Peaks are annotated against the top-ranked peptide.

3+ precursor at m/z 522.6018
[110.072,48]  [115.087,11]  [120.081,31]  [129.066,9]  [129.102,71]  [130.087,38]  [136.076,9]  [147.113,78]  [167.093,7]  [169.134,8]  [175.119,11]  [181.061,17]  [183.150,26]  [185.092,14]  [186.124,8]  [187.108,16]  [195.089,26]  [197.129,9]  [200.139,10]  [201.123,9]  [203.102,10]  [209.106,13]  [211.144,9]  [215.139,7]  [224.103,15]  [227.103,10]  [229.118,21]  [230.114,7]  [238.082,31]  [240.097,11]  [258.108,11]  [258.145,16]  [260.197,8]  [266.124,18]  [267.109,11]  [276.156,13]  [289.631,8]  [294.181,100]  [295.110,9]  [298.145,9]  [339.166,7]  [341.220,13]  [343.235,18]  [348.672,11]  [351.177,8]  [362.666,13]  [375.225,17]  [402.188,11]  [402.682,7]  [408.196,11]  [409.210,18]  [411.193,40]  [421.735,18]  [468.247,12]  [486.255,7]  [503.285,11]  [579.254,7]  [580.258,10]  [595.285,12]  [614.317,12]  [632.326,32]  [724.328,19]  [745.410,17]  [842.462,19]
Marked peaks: [(147.113, "y1"), (276.156, "y2"), (375.225, "y3"), (503.285, "y4"), (632.326, "y5"), (745.410, "y6"), (842.462, "y7"), (421.735, "y7^2"), (486.255, "y8^2"), (200.139, "b2"), (595.285, "b5"), (298.145, "b5^2"), (724.328, "b6"), (362.666, "b6^2"), (411.193, "b7^2"), (129.102, "y1-H2O"), (130.087, "y1-NH3"), (258.145, "y2-H2O"), (614.317, "y5-H2O"), (289.631, "b5-NH3^2"), (402.188, "b7-H2O^2"), (402.682, "b7-NH3^2"), (468.247, "internal PIEQ"), (110.072, "Imm-H")]
Best candidate: KAHEEEPIEQVEK
How sure: firm, 99%
Molecular formula: C67H108N18O25 | Calculated mass: 1564.7733 Da | Mass error: +6.6 ppm | Share of listed intensity explained: 47% | Bonds covered: 9 of 12 | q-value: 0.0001 | Protein: 26S rRNA (cytosine-C(5))-methyltransferase nsun-1 (nsun-1, Q9TYV5) | Neutral mass: 1564.784 Da

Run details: The study's record names Caenorhabditis elegans and Homo sapiens. The proteins were cleaved with trypsin. The peptide ions were fragmented by HCD; the mass spectrometer was Q Exactive HF.